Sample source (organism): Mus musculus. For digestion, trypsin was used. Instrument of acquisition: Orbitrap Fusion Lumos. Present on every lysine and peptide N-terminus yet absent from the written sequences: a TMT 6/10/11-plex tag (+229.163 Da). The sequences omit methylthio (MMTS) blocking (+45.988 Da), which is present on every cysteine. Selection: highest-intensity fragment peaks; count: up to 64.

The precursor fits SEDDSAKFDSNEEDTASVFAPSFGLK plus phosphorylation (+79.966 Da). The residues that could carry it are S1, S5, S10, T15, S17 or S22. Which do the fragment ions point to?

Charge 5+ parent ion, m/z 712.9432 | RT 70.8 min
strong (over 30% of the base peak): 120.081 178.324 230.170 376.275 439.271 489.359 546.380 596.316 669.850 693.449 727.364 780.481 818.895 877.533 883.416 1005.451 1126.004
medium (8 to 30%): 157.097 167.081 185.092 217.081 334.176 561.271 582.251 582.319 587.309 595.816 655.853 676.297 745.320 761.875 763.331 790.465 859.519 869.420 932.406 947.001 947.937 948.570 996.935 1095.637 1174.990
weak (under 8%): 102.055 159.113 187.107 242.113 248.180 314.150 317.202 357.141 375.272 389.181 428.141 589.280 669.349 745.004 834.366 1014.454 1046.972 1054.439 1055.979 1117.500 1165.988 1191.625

The modification must be on S10, not on S5, to fit b7^2+ at 596.316, b8^2+ at 669.850 and b9^2+ at 727.364. Take b12^2+ at 932.406, b13^2+ at 996.935 and b14^2+ at 1054.439: this evidence fits S10 and not T15. Ion evidence (b12^2+ at 932.406, b13^2+ at 996.935 and b14^2+ at 1054.439) fits S10, not S17. Site = S10; peptide = SEDDSAKFDS(ph)NEEDTASVFAPSFGLK.

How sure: very high
Fragment ions: 102.055 (imm(E)) | 120.081 (imm(F)) | 157.097 (PS-CO internal) | 159.113 (SV-CO internal) | 167.081 (PS-H2O internal) | 185.092 (PS internal) | 187.107 (SV internal) | 217.081 (DT internal) | 230.170 (whole tag) | 317.202 (b1) | 334.176 (SVF internal) | 376.275 (y1) | 389.181 (PSFG internal) | 439.271 (y6^2+) | 489.359 (y2) | 546.380 (y3) | 561.271 (b3) | 587.309 (b7-H2O^2+) | 596.316 (b7^2+) | 669.850 (b8^2+) | 676.297 (b4) | 693.449 (y4) | 727.364 (b9^2+) | 745.320 (b5-H2O) | 761.875 (b10-H3PO4^2+) | 763.331 (b5) | 780.481 (y5) | 818.895 (b11-H3PO4^2+) | 834.366 (b6) | 859.519 (y6-H2O) | 877.533 (y6) | 883.416 (b12-H3PO4^2+) | 932.406 (b12^2+) | 947.937 (b13-H3PO4^2+) | 948.570 (y7) | 996.935 (b13^2+) | 1005.451 (b14-H3PO4^2+) | 1054.439 (b14^2+) | 1055.979 (b15-H3PO4^2+) | 1095.637 (y8) | 1174.990 (b17-H2O^2+) | 1191.625 (b7)